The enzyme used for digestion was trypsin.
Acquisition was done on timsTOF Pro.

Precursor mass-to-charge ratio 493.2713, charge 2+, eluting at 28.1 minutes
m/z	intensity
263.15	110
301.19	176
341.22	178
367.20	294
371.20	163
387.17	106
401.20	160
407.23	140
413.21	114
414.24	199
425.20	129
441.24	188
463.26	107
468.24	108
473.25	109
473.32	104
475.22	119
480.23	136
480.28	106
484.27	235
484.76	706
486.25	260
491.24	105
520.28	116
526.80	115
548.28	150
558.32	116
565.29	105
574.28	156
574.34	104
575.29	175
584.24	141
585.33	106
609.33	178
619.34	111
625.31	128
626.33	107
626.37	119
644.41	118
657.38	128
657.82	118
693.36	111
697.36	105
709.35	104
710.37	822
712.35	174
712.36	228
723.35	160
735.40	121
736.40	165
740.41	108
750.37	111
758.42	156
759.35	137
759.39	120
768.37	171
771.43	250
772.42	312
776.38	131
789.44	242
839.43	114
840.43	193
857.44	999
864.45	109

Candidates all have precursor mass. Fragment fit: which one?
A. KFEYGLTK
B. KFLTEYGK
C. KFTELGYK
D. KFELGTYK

C.

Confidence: 0.99
Matched peaks:
ion	m/z
y3	367.20
internal TELG	401.20
y4-NH3	463.26
y4	480.28
precursor-H2O++	484.27
precursor-NH3++	484.76
y5	609.33
b5	619.34
y6	710.37
b7	839.43
y7	857.44